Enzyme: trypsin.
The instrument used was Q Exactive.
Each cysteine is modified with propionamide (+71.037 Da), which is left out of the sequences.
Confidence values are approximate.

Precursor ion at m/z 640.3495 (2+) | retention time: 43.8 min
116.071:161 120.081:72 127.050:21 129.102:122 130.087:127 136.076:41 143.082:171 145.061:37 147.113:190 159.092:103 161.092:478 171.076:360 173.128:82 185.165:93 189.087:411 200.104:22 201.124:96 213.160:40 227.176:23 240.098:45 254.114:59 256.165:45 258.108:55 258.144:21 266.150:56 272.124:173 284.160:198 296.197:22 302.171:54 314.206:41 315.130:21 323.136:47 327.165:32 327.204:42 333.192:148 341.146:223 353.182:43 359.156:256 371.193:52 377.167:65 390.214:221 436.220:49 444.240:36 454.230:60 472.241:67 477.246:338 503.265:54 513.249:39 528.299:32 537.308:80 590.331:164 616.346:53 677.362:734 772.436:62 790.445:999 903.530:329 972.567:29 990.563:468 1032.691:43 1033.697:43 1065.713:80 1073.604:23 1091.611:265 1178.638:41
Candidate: TSTSILSLSGWK
Estimated confidence: high
Mods: none
Elemental formula: C57H94N14O19
Monoisotopic mass: 1278.6820 Da
Explained intensity: 79%
Bonds covered: 11 of 11
Measured neutral mass: 1278.684 Da
Order not fixed by the main ion series: none
Fragment ions: 127.050 is internal SG-H2O; 129.102 is y1-H2O+; 130.087 is y1-NH3+; 145.061 is internal SG; 147.113 is y1+; 159.092 is W immonium; 161.092 is a2+; 171.076 is b2-H2O+; 173.128 is internal SI-CO; 189.087 is b2+; 201.124 is internal SI; 227.176 is internal IL; 258.144 is internal LSG; 272.124 is b3-H2O+; 284.160 is internal TSI-H2O; 296.197 is internal SIL-H2O; 302.171 is internal TSI; 314.206 is internal SIL; 333.192 is y2+; 359.156 is b4-H2O+; 377.167 is b4+; 390.214 is y3+; 472.241 is b5-H2O+; 477.246 is y4+; 537.308 is y10-H2O++; 590.331 is y5+; 677.362 is y6+; 772.436 is y7-H2O+; 790.445 is y7+; 903.530 is y8+; 990.563 is y9+; 1073.604 is y10-H2O+; 1091.611 is y10+; 1178.638 is y11+